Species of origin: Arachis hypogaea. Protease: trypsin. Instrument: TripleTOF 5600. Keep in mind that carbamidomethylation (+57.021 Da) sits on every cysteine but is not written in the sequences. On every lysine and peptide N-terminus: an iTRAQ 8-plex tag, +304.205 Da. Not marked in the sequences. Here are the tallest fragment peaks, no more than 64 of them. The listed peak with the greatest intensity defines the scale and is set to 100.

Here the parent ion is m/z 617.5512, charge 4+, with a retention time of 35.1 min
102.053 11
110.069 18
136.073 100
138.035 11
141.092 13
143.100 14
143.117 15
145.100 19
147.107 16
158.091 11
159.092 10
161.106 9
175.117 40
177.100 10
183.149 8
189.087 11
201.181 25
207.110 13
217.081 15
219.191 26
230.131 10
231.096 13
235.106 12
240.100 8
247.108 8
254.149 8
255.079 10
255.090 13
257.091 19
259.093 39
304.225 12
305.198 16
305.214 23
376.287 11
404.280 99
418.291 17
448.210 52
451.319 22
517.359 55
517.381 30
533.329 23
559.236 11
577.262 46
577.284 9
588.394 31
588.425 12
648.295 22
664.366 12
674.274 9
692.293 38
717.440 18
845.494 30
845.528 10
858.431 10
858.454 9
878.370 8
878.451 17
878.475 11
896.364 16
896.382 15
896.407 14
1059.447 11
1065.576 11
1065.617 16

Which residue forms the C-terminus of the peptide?
R = arginine.

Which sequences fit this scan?
* VLAEQYGITEYGFDEGSER [99%]

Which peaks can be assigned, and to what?
136.073  imm Y
404.280  b1
517.359  b2
448.210  y4
577.262  y5
175.117  y1
692.293  y6
588.394  b3
845.494  b5
717.440  b4
217.081  internal SE
896.382  y8
231.096  internal TE
376.287  a1
559.236  y5-H2O
158.091  y1-NH3
102.053  imm E
1059.447  y9
189.087  internal SE-CO
1065.576  b7
674.274  y6-H2O
878.370  y8-H2O

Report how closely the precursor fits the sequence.
That is an error of -4.1 ppm, since the calculated m/z is 617.5537.